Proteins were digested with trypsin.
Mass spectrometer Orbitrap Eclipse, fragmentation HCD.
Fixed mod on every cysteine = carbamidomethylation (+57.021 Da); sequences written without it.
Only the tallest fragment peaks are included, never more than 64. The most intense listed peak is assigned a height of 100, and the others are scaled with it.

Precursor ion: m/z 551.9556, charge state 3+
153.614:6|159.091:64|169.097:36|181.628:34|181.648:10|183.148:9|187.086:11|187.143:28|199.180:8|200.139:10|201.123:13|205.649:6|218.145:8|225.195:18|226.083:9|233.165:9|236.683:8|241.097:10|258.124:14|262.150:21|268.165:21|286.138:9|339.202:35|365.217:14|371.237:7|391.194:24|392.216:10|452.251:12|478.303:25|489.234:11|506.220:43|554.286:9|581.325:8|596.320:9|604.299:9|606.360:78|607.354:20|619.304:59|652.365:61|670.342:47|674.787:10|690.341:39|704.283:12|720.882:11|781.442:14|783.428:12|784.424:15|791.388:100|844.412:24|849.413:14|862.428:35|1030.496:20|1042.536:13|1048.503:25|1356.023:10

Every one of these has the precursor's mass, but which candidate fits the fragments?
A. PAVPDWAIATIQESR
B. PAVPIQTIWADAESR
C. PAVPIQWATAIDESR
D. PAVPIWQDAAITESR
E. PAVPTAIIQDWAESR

Answer: C
Ion matches (b and y): 5 for A, 8 for B, 13 for C, 7 for D and 5 for E.

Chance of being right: 0.99
Labelled peaks:
- 159.091: Imm-W
- 169.097: b2
- 258.124: int. WA
- 262.150: y2
- 268.165: b3
- 339.202: int. PIQ
- 365.217: b4
- 391.194: y3
- 478.303: b5
- 506.220: y4
- 596.320: int. PIQWA
- 606.360: b6
- 619.304: y5
- 690.341: y6
- 791.388: y7
- 844.412: y8-18
- 862.428: y8
- 1030.496: y9-18
- 1048.503: y9